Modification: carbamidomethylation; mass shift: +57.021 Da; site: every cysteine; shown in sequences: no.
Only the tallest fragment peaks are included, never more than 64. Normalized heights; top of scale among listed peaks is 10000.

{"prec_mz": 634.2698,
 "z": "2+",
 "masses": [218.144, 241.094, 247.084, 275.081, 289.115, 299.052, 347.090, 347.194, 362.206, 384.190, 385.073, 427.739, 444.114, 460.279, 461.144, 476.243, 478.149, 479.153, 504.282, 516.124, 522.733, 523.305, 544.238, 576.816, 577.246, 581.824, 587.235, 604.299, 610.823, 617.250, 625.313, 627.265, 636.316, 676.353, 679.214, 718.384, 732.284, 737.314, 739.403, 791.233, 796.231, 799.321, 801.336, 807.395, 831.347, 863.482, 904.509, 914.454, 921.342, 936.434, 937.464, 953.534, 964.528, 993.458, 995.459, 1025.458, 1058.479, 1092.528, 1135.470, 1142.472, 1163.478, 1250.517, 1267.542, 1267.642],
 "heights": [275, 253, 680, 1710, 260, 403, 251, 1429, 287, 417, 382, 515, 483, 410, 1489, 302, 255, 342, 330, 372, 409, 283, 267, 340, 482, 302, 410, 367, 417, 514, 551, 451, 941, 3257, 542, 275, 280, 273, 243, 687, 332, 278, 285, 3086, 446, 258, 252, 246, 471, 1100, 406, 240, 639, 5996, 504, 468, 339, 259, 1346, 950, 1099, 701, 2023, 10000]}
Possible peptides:
1) NCGEMSEIEAK, probability 99%
Mods: only the fixed ones; Chemical formula: C49H82N14O21S2; Mass error: +2.4 ppm; Source protein: Talin-2 (TLN2, Q9Y4G6); Protein positions: 288-298; Organism: Homo sapiens; Neutral mass: 1266.525 Da; Order not shown by the fragments: E9-K11
Annotation:
y3: 347.194
y4: 460.279
y6: 676.353
y7: 807.395
y8: 936.434
y9: 993.458
y10++: 577.246
b2: 275.081
b4: 461.144
b6: 679.214
b8: 921.342
y10-H2O: 1135.470
b4-NH3: 444.114
b7-NH3: 791.233
a2: 247.084

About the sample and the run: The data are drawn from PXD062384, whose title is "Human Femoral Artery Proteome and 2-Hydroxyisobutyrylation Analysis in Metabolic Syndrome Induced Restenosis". The sample originates from Homo sapiens. The study examines how metabolic syndrome relates to restenosis after stenting in peripheral arterial disease, profiling the proteome and lysine 2-hydroxyisobutyrylation (Khib) in human femoral artery tissue. Whole-proteome and Khib-modified peptide analyses were performed on restenotic vessels from patients with and without metabolic syndrome. The protease here was trypsin. The instrument used was timsTOF Pro. Where isotope peaks gave a fragment's charge, it was converted to its singly charged m/z.